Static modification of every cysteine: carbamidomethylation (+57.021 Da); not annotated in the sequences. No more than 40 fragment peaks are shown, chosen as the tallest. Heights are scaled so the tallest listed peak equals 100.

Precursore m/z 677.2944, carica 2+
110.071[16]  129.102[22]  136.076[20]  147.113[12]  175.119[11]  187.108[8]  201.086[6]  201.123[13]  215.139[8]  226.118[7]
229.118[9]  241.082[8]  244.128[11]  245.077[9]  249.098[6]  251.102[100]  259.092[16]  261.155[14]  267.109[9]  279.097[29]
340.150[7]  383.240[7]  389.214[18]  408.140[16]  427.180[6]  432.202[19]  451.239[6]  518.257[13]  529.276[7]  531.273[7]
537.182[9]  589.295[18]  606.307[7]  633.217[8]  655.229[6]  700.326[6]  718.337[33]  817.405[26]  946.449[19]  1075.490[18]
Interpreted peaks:
129.10: y1-H2O
136.08: immonium Y
147.11: y1
201.09: internal EA
201.12: internal EV-CO
229.12: internal EV
241.08: internal EE-H2O
244.13: y2-NH3
251.10: a2
259.09: internal EE
261.16: y2
279.10: b2
389.21: y4
408.14: b3
518.26: y5
537.18: b4
589.30: y6
700.33: y7-H2O
718.34: y7
817.41: y8
946.45: y9
1075.49: y10
Interpretation: DYEEVEAEGANK, probability 99%
Chemical formula: C56H84N14O25 | Calculated monoisotopic mass: 1352.5732 Da | Precursor error: +0.8 ppm | Matched intensity: 74% | Bonds covered: 9 of 11 | Termini: one end was not made by the enzyme | Order not fixed by the main ion series: D1-Y2, G9-A10

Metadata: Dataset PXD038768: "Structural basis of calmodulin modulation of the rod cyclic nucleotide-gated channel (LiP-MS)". Taxon: Bos taurus. Limited proteolysis coupled to mass spectrometry (LiP-MS) was used to map structural changes in the rod cyclic nucleotide-gated channel when it binds calmodulin, directly in native bovine rod outer segment membranes. Membrane suspensions were incubated with increasing amounts of calmodulin (0-3 ug) and briefly digested with proteinase K (LiP), or mock-treated with water as trypsin-only controls, in quadruplicates. Conditions of this sample: material: rod outer segment membranes. The peptides result from digestion with trypsin. Measured on Orbitrap Exploris 480 (HCD).